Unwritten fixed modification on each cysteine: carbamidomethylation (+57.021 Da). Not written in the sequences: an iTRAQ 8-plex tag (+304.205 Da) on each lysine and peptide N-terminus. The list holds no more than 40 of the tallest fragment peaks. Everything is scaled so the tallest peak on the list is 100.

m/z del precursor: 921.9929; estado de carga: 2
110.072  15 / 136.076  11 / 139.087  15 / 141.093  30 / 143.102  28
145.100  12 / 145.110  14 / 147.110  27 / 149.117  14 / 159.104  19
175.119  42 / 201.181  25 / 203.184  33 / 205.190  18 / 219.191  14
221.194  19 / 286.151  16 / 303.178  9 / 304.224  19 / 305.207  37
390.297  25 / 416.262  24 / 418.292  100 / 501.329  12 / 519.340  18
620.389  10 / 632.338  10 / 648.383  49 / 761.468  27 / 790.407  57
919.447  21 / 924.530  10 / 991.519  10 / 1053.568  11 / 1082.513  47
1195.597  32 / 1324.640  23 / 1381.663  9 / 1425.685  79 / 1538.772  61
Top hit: ITEIYEGTSEIQR
Est. probability: 99%
Molecular formula: C73[13C]7H131N20[15N]O28
Calculated mass: 1841.9678 Da
Error: +1.9 ppm
Bonds covered: 10 of 12
Precursor neutral mass: 1841.971 Da
Residues whose order the peaks leave open: G7-T8, S9-E10
Fragment annotation: 418.29 b1; 1425.69 y12; 790.41 y7; 648.38 b3; 1082.51 y9; 175.12 y1; 1195.60 y10; 761.47 b4; 390.30 a1; 416.26 y3; 1324.64 y11; 919.45 y8; 519.34 b2; 286.15 y2-NH3; 501.33 b2-H2O; 136.08 imm Y; 1053.57 b6; 632.34 y5; 924.53 b5; 620.39 a3; 303.18 y2

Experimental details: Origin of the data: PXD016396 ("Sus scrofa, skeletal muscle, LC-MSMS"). Organism(s): Sus scrofa domesticus. Experimental condition: run type: fraction series; strain: Duroc x Landrace x Large White crossbred; material: longissimus dorsi skeletal muscle; multiplexed diets: control (1.31% lysine), lysine deficiency (0.83% lysine), lysine rescue, pooled reference; fraction: 10. Peptides were produced with trypsin as the protease. Mass spectrometer: Orbitrap Fusion. Fragmentation method: HCD.